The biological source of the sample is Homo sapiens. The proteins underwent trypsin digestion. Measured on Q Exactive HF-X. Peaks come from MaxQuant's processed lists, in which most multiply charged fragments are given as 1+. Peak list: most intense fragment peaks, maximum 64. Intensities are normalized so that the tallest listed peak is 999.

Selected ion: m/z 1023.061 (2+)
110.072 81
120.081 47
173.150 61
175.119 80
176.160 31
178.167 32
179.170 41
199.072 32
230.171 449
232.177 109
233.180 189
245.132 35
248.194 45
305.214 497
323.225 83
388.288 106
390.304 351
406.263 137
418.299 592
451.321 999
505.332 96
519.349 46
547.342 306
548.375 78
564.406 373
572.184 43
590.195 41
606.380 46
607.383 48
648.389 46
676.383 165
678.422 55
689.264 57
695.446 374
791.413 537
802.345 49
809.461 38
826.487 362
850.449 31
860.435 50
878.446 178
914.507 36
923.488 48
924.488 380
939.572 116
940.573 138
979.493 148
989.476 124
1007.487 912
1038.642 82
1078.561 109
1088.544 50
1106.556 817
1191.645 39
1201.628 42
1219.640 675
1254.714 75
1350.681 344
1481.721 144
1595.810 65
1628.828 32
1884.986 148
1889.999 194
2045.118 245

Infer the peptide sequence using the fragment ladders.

The neutral mass is 2044.107 Da for the 2+ precursor at m/z 1023.061.

y series (read from the C-terminus; start 19.018, water plus a proton):
y1 451.321: +432.303 = K(+304.21)
y2 564.406: +113.085 = L/I
y3 695.446: +131.040 = M
y4 826.487: +131.041 = M
y5 939.572: +113.085 = L/I
y6 1038.642: +99.070 = V
y8 1254.714: +216.072 = a gap that fits D + T, or E + S (order open)
Mass difference, last y ion to MH+: 790.40 = residues not identified by this step

Beginning at a proton (1.007), read the b ions from the N-terminus:
b1 418.299: +417.292 = L/I with the terminal +304.21
b2 547.342: +129.043 = E
b3 676.383: +129.041 = E
b4 791.413: +115.030 = D
b5 878.446: +87.033 = S
b6 1007.487: +129.041 = E
b7 1106.556: +99.069 = V
b8 1219.640: +113.084 = L/I
b9 1350.681: +131.041 = M
b10 1481.721: +131.040 = M
Last b ion to MH+ minus water: 545.38 = a gap that fits K(+304.21) + L/I (order open)

The match is [+304.2071]-IEEDSEVLMMIK[+304.2071] (calculated mass 2044.108 Da). Note that the steps do not separate L from I.

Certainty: 99%
Annotated peaks: 451.321 y1; 564.406 y2; 695.446 y3; 826.487 y4; 939.572 y5; 1038.642 y6; 1254.714 y8; 418.299 b1; 547.342 b2; 676.383 b3; 791.413 b4; 878.446 b5; 1007.487 b6; 1106.556 b7; 1219.640 b8; 1350.681 b9; 1481.721 b10; 678.422 y3-NH3; 809.461 y4-NH3; 860.435 b5-H2O; 989.476 b6-H2O; 1088.544 b7-H2O; 1201.628 b8-H2O; 390.304 a1; 519.349 a2; 648.389 a3; 850.449 a5; 979.493 a6; 1078.561 a7; 1191.645 a8; 2045.118 precursor; 245.132 internal LM; 305.214 tag ion; 940.573 y5+i